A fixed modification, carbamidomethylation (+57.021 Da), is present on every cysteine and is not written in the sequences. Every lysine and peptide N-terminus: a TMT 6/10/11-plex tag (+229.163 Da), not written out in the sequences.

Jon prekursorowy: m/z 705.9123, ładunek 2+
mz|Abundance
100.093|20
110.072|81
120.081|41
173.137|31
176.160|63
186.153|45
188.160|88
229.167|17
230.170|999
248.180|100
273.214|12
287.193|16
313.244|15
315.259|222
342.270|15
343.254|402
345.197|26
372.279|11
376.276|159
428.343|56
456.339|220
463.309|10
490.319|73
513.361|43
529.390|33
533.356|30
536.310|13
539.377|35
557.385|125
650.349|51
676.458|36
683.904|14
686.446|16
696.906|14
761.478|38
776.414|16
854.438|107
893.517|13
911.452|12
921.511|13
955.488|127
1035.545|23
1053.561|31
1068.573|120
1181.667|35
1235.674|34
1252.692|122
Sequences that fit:
#1 LLTFGCNK	99%
Calculated monoisotopic mass: 1409.8107 Da | Error: -0.4 ppm | Share of listed intensity explained: 75% | Backbone bonds with an ion: 6 of 7 | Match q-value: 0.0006 | Protein match: Serine/threonine-protein kinase Nek9 (NEK9, Q8TD19) | Neutral mass: 1409.810 Da | Stretches of unproven order: F4-G5
Peaks accounted for: 120.08 (imm. F), 230.17 (intact tag), 315.26 (a1+), 343.25 (b1+), 376.28 (y1+), 428.34 (a2+), 456.34 (b2+), 490.32 (y2+), 529.39 (a3+), 539.38 (b3-H2O+), 557.39 (b3+), 650.35 (y3+), 686.45 (b4-H2O+), 696.91 (prec-H2O++), 761.48 (b5+), 854.44 (y5+), 893.52 (a6+), 921.51 (b6+), 955.49 (y6+), 1035.55 (b7+), 1068.57 (y7+)

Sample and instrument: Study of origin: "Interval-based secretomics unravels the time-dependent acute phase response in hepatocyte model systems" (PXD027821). Sample source (organism): Homo sapiens. The study measures time-resolved protein secretion of the hepatocyte cell lines HepG2 and HepaRG after acute-phase stimulation with IL1b or IL6, using short serum-free collection windows over several days. It also tests ADAM and matrix metalloprotease inhibitors, such as TAPI-0, for their effect on cell surface shedding. Samples were multiplexed with TMT labels. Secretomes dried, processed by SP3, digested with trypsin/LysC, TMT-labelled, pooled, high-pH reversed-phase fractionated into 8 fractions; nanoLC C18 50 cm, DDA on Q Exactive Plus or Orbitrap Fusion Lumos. Sample conditions: material: secretome (cell culture supernatant). The protein sample was treated with trypsin for digestion.